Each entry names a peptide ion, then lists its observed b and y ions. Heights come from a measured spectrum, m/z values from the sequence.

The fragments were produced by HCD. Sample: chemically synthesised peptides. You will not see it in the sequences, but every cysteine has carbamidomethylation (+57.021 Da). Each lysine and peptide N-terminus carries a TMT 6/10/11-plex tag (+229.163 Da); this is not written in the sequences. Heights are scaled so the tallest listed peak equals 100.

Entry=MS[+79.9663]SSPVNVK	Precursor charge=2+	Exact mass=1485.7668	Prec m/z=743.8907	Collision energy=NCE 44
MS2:
(361.211, 51) b1
(376.276, 100) y1
(475.344, 38) y2
(589.387, 42) y3
(688.456, 5) y4
(785.508, 29) y5
(872.540, 2) y6

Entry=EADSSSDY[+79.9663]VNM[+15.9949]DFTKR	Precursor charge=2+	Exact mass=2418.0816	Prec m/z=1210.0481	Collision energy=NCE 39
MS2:
(175.119, 24) y1
(359.213, 52) b1
(430.250, 22) b2
(532.377, 14) y2
(545.277, 100) b3
(632.309, 15) b4
(633.424, 7) y3
(719.341, 10) b5
(780.493, 55) y4
(806.373, 6) b6
(895.520, 8) y5
(921.400, 33) b7
(1156.598, 1) y7
(1164.430, 4) b8
(1263.498, 3) b9
(1377.541, 1) b10

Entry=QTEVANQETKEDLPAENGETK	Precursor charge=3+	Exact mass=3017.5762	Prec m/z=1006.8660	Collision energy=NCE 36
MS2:
(358.229, 20) b1
(376.276, 16) y1
(459.276, 7) b2
(477.323, 18) y2
(537.785, 3) y8(2+)
(588.319, 23) b3
(606.366, 3) y3
(663.387, 13) y4
(687.387, 16) b4
(758.425, 10) b5
(777.430, 16) y5
(794.441, 9) b10(2+)
(858.962, 11) b11(2+)
(872.468, 7) b6
(894.991, 5) y12(2+)
(906.473, 10) y6
(916.476, 100) b12(2+)
(945.515, 10) y13(2+)
(973.018, 26) b13(2+)
(977.510, 6) y7
(1000.526, 7) b7
(1010.036, 4) y14(2+)
(1021.544, 3) b14(2+)
(1057.062, 6) b15(2+)
(1074.065, 2) y15(2+)
(1074.563, 60) y8
(1121.584, 7) b16(2+)
(1129.569, 9) b8
(1131.087, 7) y16(2+)
(1166.605, 6) y17(2+)
(1178.605, 3) b17(2+)
(1187.647, 35) y9
(1207.116, 3) b18(2+)
(1230.616, 4) b9
(1271.637, 5) b19(2+)
(1280.661, 3) y19(2+)
(1302.674, 7) y10
(1322.161, 2) b20(2+)
(1331.185, 8) y20(2+)
(1431.716, 23) y11
(1831.944, 2) b12